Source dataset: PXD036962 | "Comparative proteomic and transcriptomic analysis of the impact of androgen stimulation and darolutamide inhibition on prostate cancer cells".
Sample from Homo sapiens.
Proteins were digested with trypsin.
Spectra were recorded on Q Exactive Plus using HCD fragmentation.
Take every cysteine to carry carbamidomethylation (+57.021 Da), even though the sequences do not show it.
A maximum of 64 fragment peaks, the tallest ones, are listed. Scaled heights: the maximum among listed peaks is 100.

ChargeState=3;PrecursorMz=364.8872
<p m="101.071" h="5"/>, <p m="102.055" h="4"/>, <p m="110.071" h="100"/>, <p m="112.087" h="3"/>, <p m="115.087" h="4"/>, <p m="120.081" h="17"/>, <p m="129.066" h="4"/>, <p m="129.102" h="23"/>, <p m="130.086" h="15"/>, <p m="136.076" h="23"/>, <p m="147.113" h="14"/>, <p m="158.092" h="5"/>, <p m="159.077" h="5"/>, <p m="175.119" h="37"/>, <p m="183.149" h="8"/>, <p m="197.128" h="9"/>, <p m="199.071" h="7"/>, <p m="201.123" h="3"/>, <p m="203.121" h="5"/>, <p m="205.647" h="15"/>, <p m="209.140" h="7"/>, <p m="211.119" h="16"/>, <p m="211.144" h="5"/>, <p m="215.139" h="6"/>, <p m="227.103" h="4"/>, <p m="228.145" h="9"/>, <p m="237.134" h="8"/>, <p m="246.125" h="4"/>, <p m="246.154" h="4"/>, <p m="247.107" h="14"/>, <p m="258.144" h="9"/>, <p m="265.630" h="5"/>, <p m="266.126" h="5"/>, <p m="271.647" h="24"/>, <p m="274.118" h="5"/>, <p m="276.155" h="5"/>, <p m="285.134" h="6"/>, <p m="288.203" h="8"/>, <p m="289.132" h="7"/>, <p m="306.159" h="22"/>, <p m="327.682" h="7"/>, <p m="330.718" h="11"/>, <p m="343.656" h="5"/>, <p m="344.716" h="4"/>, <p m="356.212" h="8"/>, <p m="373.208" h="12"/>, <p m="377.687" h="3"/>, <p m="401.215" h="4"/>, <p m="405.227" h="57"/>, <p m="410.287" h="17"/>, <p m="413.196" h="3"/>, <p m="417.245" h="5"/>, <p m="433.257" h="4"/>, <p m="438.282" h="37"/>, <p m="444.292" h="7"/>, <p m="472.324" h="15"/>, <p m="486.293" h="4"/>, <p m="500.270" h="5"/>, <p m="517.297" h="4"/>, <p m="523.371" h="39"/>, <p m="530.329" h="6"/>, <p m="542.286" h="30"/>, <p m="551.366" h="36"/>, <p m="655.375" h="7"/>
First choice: ARPLLHVMR
Reliability: confident, 99%
Could also be: n/a
PTMs: none; Formula: C48H85N17O10S; Calculated mass: 1091.6386 Da; Cleavages seen: 6 of 8; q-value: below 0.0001; Protein match: Brefeldin A-inhibited guanine nucleotide-exchange protein 3 (ARFGEF3, Q5TH69); Protein's organism: Homo sapiens; Stretches of unproven order: A1-R2, P3-L4
Peaks accounted for: H immonium (110.07), R-NH3 immonium (112.09), y1-NH3 (158.09), y1 (175.12), int PL-CO (183.15), int HV-CO (209.14), b2-NH3 (211.12), int PL (211.14), b2 (228.15), int HV (237.13), y4 2+ (271.65), y2-NH3 (289.13), y2 (306.16), b6 2+ (344.72), y3 (405.23), a4 (410.29), y7 2+ (433.26), b4 (438.28), a5 (523.37), y4 (542.29), b5 (551.37), y5 (655.38)